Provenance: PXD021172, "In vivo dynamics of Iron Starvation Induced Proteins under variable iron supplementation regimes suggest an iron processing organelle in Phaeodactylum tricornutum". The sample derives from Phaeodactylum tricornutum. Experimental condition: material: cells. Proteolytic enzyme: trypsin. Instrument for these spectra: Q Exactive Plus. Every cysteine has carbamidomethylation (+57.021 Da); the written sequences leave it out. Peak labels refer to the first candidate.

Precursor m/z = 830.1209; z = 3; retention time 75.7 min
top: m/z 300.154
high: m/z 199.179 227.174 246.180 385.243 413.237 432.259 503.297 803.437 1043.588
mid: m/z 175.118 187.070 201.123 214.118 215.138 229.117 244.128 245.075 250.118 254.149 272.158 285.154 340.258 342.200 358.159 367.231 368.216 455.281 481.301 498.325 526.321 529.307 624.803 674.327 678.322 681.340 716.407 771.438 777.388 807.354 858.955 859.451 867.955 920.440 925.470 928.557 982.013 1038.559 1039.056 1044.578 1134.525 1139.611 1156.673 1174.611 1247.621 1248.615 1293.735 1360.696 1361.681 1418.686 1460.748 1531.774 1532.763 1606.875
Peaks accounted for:
ion	m/z
y2 +VK	246.180
y3 +W	432.259
y4 +A	503.297
y6 +NV	716.407
y8 +VI	928.557
y9 +D	1043.588
y10 +L	1156.673
y11 +H	1293.735
y14^2 +PTN	803.437
y15^2 +E	867.955
y16^2 +D	925.470
y17^2 +L	982.013
y18^2 +L	1038.559
b2 +AD	187.070
b3 +I	300.154
b4 +L	413.237
b5 +L	526.321
y15-H2O^2	858.955
y15-NH3^2	859.451
a3	272.158
a4	385.243
a5	498.325
int(IL-CO)	199.179
int(DI-CO)	201.123
int(NV)	214.118
int(IL)	227.174
int(DI)	229.117
int(DE)	245.075
int(NVA)	285.154
int(ILL)	340.258
int(DIL)	342.200
int(LDE)	358.159
int(DILL)	455.281
int(PTNHLD)	678.322
y18^2 13C	1039.056
Interpretation: ADILLLDEPTNHLDVINVAWVK
Conf.: 99%
Competing matches: none
Mods: none; Chemical formula: C114H182N28O34; Precursor mass error: +1.4 ppm; Matched intensity: 74%; Backbone bonds with an ion: 15 of 21; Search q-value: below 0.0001; Residues whose order the peaks leave open: A1-D2, P9-N11, V15-I16, N17-V18, V21-K22